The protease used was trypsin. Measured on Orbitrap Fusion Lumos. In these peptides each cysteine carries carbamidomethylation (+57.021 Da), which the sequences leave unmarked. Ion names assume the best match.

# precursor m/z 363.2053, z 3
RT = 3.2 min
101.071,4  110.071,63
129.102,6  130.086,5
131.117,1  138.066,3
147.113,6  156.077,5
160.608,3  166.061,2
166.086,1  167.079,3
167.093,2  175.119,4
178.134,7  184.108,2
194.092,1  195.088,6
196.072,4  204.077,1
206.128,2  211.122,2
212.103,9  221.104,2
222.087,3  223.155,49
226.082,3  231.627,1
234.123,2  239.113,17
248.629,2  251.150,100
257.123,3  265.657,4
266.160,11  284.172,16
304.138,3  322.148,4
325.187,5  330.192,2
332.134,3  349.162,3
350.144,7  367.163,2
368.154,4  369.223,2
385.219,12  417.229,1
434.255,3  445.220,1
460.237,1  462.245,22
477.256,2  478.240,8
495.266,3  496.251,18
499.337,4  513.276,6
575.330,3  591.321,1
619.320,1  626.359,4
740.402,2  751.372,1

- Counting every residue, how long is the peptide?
  Length: 9 residues.

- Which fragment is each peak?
  147.113 y1; 284.172 y2; 385.219 y3; 513.276 y4; 626.359 y5; 740.402 y6; 251.150 b2; 462.245 b4; 231.627 b4++; 575.330 b5; 129.102 y1-H2O; 130.086 y1-NH3; 266.160 y2-H2O; 184.108 y3-H2O++; 495.266 y4-H2O; 496.251 y4-NH3; 248.629 y4-NH3++; 330.192 b3-H2O; 445.220 b4-NH3; 223.155 a2; 212.103 PN internal; 221.104 TH-H2O internal; 239.113 TH internal; 325.187 LPN internal; 101.071 immonium Q; 110.071 immonium H

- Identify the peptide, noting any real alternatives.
  HLPNLQTHK - 99%

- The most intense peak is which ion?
  The identity of the m/z 251.150 peak is b2: the first 2 residues (HL), charge 1+.

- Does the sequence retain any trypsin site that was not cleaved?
  No, none.

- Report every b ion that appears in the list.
  b2, b4 and b5.

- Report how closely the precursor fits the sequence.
  Since the calculated m/z is 363.2051, the error works out to +0.6 ppm.